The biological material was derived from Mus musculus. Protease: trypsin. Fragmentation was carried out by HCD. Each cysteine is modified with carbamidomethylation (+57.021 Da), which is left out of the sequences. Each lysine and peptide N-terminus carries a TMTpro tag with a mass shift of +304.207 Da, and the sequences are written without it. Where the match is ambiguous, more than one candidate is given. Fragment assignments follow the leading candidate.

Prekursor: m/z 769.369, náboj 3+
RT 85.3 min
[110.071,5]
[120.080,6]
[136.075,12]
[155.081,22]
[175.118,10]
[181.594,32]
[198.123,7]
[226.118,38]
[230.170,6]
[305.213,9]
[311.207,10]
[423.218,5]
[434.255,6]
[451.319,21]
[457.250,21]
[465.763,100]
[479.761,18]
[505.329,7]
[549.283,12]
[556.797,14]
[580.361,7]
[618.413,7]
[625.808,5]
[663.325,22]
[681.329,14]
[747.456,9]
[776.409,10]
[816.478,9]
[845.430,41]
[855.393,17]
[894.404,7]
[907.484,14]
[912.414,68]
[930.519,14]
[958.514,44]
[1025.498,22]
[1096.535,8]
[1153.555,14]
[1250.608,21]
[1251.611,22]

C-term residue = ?
The residue is arginine (R).

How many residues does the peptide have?
19 amino acid residues.

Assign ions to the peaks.
| m/z | ion |
|---|---|
| 912.41 | y9 |
| 958.51 | b6-H3PO4 |
| 845.43 | b5-H3PO4 |
| 226.12 | internal-PGA |
| 663.33 | b3 |
| 1251.61 | y13 isotope |
| 1025.50 | y10 |
| 155.08 | internal-PG |
| 1250.61 | y13 |
| 855.39 | y8 |
| 681.33 | y6 |
| 1153.56 | precursor 2+ |
| 549.28 | b2 |
| 175.12 | y1 |
| 776.41 | b4 |
| 305.21 | cleaved tag |
| 1096.54 | y11 |
| 894.40 | y9-H2O |
| 434.26 | b1 |
| 120.08 | imm(F) |
| 625.81 | y13 2+ |

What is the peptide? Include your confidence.
EDNLS[Phospho]LPGAIGSSGSFSQR
Posterior probability: 99%

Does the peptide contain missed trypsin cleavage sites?
None.